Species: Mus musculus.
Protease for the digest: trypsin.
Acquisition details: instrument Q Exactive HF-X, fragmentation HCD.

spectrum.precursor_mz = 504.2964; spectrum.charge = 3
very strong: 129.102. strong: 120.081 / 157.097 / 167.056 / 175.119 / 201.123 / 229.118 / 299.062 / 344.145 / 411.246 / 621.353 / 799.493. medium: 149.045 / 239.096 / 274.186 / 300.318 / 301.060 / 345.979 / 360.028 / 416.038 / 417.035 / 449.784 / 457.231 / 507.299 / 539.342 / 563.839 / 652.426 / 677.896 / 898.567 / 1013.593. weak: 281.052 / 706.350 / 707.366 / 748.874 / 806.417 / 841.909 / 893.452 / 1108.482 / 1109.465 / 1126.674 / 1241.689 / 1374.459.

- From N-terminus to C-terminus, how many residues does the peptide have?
  Length: 13 residues.

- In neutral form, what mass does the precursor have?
  First m/z − 1.00728, then × 3: 1509.867 Da.

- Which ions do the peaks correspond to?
  175.119	y1+
274.186	y2+
411.246	y3+
539.342	y4+
652.426	y5+
799.493	y6+
898.567	y7+
449.784	y7++
1013.593	y8+
507.299	y8++
1126.674	y9+
563.839	y9++
1241.689	y10+
621.353	y10++
677.896	y11++
157.097	b2+
129.102	a2+
201.123	internal ID-CO
229.118	internal ID
344.145	internal DLD
457.231	internal IDLD
120.081	Imm-F

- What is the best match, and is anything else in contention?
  {"GVIDLDVFLKHVR": 0.99}

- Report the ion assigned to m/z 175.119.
  At m/z 175.119: y1+, corresponding to the last residue (R), charge 1+.

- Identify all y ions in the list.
  y1, y2, y3, y4, y5, y6, y7, y8, y9, y10 and y11.